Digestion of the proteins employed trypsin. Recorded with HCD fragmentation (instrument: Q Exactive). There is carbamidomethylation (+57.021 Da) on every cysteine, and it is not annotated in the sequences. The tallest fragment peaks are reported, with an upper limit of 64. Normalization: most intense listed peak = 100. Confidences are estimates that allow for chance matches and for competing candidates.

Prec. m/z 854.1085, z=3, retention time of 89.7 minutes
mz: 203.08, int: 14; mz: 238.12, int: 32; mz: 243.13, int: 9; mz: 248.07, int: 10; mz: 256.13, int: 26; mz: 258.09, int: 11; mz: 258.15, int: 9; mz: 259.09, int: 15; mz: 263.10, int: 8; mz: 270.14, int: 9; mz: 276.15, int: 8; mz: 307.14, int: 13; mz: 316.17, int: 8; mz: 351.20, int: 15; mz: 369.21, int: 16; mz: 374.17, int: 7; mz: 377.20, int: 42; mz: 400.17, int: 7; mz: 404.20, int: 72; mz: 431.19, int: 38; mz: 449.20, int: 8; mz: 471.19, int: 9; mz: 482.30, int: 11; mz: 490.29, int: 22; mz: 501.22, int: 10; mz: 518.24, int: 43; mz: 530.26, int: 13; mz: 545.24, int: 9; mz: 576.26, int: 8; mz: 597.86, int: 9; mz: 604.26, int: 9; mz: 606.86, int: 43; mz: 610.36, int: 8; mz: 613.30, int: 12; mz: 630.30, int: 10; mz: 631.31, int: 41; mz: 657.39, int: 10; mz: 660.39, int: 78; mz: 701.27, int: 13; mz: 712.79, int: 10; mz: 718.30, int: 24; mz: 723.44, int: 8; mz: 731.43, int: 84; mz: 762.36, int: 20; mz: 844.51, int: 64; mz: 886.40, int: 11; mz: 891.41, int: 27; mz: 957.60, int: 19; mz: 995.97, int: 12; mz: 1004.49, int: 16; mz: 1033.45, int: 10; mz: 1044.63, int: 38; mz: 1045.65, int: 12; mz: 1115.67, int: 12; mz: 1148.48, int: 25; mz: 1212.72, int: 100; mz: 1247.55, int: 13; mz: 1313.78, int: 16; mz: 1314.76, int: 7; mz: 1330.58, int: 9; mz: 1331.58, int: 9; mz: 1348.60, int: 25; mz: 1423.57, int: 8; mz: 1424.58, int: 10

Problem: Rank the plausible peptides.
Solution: GISCWNPAFDVTPASLIAGIITEK (prob. 99%)

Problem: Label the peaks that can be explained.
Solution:
m/z 238.12: int(PAS-H2O)
m/z 248.07: int(SC)
m/z 256.13: int(PAS)
m/z 258.15: b3
m/z 263.10: int(FD)
m/z 270.14: int(TPA)
m/z 276.15: y2
m/z 316.17: int(PAF)
m/z 369.21: int(VTPA)
m/z 377.20: y3
m/z 400.17: b4-H2O
m/z 431.19: int(PAFD)
m/z 482.30: int(PASLI)
m/z 490.29: y4
m/z 530.26: int(PAFDV)
m/z 576.26: a5
m/z 597.86: y12-H2O++
m/z 604.26: b5
m/z 606.86: y12++
m/z 657.39: y13++
m/z 660.39: y6
m/z 701.27: b6-NH3
m/z 718.30: b6
m/z 731.43: y7
m/z 844.51: y8
m/z 886.40: b8
m/z 957.60: y9
m/z 1033.45: b9
m/z 1044.63: y10
m/z 1115.67: y11
m/z 1148.48: b10
m/z 1212.72: y12
m/z 1247.55: b11
m/z 1330.58: b12-H2O
m/z 1331.58: b12-NH3
m/z 1348.60: b12

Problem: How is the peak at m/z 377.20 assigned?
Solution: The peak at m/z 377.20 belongs to y3, i.e. the last 3 residues (TEK), charge 1+.

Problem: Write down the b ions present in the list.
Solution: b3, b5, b6, b8, b9, b10, b11 and b12.

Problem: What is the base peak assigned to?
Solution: m/z 1212.72 is identified as y12, representing the last 12 residues (PASLIAGIITEK), charge 1+.

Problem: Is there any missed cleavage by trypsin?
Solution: Zero missed sites.